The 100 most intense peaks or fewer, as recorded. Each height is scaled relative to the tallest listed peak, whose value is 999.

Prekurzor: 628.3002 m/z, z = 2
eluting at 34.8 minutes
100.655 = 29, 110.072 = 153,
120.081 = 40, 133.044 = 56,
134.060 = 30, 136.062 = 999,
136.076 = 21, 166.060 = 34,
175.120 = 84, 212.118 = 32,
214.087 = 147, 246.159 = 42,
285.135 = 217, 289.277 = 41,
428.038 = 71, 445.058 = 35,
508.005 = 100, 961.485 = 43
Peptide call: FM[+15.9949]QGTVAVC[+57.0215]AR 0.90
Modified residues: oxidation on M2 and carbamidomethylation on C9
Molecular formula: C52H86N16O16S2
Monoisotopic mass: 1254.5849 Da
Precursor mass error: +0.7 ppm
Share of listed intensity explained: 12%
Bond coverage: 3 of 10
Observed mass: 1254.586 Da
Order not fixed by the main ion series: F1-M2, Q3-C9
Assigned peaks: y1+ = 175.120; imm. C(cam) = 133.044; y9+ = 961.485; y2+ = 246.159; imm. F = 120.081

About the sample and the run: Phosphopeptide enrichment by HAMMOC; proteomics LC-MS/MS processed with MaxQuant. Digestion of the proteins employed trypsin.